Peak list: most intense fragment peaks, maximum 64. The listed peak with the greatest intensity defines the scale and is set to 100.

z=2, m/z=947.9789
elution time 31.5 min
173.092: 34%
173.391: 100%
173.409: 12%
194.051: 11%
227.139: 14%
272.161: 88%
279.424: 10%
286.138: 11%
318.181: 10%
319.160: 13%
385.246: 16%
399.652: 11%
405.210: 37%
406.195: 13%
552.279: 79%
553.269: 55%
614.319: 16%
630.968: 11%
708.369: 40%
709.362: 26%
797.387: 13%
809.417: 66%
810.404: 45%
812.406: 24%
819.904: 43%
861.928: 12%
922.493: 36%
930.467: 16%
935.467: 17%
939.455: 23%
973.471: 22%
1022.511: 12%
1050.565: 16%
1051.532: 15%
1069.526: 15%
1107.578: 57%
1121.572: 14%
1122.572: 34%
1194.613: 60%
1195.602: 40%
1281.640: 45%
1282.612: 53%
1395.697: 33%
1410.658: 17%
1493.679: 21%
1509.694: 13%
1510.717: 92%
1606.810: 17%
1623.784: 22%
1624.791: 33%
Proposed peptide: TAVIDNSSGQITGVFSNGK (confident, 99%)
PTMs: none | Formula: C80H131N23O30 | Theoretical neutral mass: 1893.9432 Da | Precursor error: +0.0 ppm | Explained intensity: 58% | Backbone bonds with an ion: 14 of 18 | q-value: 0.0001 | Species: Ferrimicrobium acidiphilum | Measured neutral mass: 1893.943 Da | Order not fixed by the main ion series: T1-A2, G13-V14, N17-K19
Assigned peaks: 1510.717 is y15; 272.161 is b3; 552.279 is y5; 809.417 is y8; 1194.613 is y12; 1107.578 is y11; 1281.640 is y13; 708.369 is y7; 405.210 is y4; 922.493 is y9; 173.092 is b2; 1395.697 is y14; 1624.791 is y16 iso1; 812.406 is y16++; 939.455 is prec-NH3++; 1623.784 is y16; 973.471 is b10; 1493.679 is y15-NH3; 385.246 is b4; 614.319 is b6; 1050.565 is y10; 1069.526 is b11-NH3; 861.928 is y17++; 318.181 is y3

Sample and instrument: Sample origin: Ferrimicrobium acidiphilum DSM 19497. Recorded for this sample: run type: fraction series; strain: DSM 19497; material: cells; fraction: basic reverse phase fraction 10. The digesting enzyme was trypsin. MS/MS on Orbitrap Fusion, fragmentation by HCD.